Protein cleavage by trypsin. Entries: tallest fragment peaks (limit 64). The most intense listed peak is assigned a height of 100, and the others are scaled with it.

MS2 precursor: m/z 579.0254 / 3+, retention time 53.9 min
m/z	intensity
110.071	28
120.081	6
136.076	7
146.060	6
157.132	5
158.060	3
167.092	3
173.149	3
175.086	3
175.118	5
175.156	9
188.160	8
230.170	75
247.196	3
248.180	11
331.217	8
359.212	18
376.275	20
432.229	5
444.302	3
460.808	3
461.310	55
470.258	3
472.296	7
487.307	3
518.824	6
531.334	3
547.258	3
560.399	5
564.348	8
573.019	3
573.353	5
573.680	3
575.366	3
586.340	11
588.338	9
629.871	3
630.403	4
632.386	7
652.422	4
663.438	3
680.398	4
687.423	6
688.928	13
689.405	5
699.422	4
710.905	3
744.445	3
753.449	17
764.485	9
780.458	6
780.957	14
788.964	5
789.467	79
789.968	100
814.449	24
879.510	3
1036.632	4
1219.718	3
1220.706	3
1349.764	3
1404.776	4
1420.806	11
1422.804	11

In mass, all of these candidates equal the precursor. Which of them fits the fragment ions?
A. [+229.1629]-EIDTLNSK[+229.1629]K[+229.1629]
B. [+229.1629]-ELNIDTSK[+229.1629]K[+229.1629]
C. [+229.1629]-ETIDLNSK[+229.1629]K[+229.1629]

B, [+229.1629]-ELNIDTSK[+229.1629]K[+229.1629].

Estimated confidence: confident
Marked peaks: 376.275 (y1); 461.310 (y4++); 1036.632 (y5); 518.824 (y5++); 575.366 (y6++); 632.386 (y7++); 688.928 (y8++); 359.212 (b1); 472.296 (b2); 586.340 (b3); 699.422 (b4); 814.449 (b5); 680.398 (b8++); 331.217 (a1); 444.302 (a2); 573.019 (parent-H2O+++); 230.170 (tag ion); 573.353 (parent-H2O+++ 13C)